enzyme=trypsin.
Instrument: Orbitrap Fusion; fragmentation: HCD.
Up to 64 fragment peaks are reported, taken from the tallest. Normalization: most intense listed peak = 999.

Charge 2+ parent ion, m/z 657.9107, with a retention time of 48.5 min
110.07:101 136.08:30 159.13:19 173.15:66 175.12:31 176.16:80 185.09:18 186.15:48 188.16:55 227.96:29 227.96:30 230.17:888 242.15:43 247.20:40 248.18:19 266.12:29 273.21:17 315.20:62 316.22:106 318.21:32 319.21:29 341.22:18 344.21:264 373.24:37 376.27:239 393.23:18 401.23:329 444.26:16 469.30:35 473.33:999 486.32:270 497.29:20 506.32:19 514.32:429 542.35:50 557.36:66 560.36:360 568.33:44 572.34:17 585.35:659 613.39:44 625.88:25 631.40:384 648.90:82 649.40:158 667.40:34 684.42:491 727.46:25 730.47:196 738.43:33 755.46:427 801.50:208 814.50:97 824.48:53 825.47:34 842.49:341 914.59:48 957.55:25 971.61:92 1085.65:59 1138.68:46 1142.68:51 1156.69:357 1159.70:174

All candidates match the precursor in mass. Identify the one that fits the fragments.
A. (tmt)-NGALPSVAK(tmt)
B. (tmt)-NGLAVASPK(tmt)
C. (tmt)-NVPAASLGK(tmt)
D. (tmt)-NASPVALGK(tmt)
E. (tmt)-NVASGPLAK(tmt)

Option: B; peptide: (tmt)-NGLAVASPK(tmt).

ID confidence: almost certain, 99%
Fragment matches: y(1) 376.27; y(2) 473.33; y(3) 560.36; y(4) 631.40; y(5) 730.47; y(6) 801.50; y(7) 914.59; y(8) 971.61; b(1) 344.21; b(2) 401.23; b(3) 514.32; b(4) 585.35; b(5) 684.42; b(6) 755.46; b(7) 842.49; y(3)-H2O 542.35; y(4)-H2O 613.39; b(3)-NH3 497.29; b(4)-NH3 568.33; b(5)-NH3 667.40; b(6)-NH3 738.43; b(7)-H2O 824.48; b(7)-NH3 825.47; a(1) 316.22; a(2) 373.24; a(3) 486.32; a(4) 557.36; a(6) 727.46; a(7) 814.50; parent-H2O^2 648.90; parent-NH3^2 649.40; internal-SP 185.09; internal-GLA 242.15; internal-GLAV 341.22; whole tag 230.17